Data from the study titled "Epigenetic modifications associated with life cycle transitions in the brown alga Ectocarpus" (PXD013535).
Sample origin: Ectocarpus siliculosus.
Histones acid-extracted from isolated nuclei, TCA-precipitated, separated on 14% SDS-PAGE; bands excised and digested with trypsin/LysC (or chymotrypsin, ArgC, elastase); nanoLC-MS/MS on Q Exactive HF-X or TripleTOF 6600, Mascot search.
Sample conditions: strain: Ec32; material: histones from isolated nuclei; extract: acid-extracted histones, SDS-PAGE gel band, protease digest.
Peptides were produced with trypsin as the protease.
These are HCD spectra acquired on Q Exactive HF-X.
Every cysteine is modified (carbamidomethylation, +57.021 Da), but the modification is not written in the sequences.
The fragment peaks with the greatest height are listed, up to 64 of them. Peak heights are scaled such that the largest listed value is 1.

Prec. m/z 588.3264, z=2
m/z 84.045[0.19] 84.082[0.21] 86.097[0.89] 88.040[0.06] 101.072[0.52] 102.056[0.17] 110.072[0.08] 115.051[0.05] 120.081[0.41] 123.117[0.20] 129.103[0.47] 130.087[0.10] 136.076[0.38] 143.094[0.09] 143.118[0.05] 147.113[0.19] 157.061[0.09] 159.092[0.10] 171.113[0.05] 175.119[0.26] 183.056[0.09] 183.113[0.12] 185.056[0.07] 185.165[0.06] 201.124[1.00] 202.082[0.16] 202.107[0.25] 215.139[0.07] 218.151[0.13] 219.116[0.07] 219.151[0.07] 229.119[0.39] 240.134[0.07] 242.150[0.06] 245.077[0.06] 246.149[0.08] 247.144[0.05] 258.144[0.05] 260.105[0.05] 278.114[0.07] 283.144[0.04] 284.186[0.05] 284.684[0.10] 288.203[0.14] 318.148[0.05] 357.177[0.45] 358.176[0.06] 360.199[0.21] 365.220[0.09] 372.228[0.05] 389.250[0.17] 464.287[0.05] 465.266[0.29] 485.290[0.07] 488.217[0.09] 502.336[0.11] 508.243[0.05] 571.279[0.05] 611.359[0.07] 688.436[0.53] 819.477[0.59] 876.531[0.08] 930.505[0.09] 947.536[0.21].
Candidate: DLQMVSITLR (confidence 99%)
Modified residues: none; Chemical formula: C50H90N14O16S; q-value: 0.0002; Protein: Prohibitin (Phb2, D7G0Y3); Location: 134-143; Taxon: Ectocarpus siliculosus
Explained peaks: y1 175.119, y2 288.203, y3 389.250, y4 502.336, y6 688.436, y7 819.477, y8 947.536, b2 229.119, b3 357.177, b4 488.217, y3-NH3 372.228, y8-NH3 930.505, y8-H2O²⁺ 465.266, a1 88.040, a2 201.124, int IT 215.139, int LQ 242.150, int QM 260.105, int MVS 318.148, imm Q-NH3 84.045, imm L/I 86.097, imm Q 101.072